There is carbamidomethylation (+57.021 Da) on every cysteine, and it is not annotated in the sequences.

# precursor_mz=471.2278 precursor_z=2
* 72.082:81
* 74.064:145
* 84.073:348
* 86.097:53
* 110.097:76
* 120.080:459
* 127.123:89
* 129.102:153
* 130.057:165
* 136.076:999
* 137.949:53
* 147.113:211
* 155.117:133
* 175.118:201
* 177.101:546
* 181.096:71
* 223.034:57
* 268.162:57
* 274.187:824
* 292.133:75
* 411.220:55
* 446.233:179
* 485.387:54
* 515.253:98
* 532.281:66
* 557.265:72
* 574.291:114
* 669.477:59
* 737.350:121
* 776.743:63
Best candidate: GFYQGDVR (confidence 99%)
PTMs: none
Formula: C42H60N12O13
Error: +0.8 ppm
Matched intensity: 63%
Backbone bonds with an ion: 5 of 7
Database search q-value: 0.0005
Protein match: Phenylalanine--tRNA ligase alpha subunit (pheS, Q04LU1)
Residues: 335-342
Neutral mass: 940.441 Da
Interpreted peaks: imm V = 72.082, imm F = 120.080, imm Y = 136.076, y1 = 175.118, a2 = 177.101, y2 = 274.187, y4 = 446.233, y5-NH3 = 557.265, y5 = 574.291, y6 = 737.350

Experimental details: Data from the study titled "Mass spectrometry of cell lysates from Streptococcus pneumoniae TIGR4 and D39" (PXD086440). Species in the dataset: Streptococcus pneumoniae TIGR4 and Streptococcus pneumoniae D39. enzyme=trypsin. Instrument | Q Exactive HF.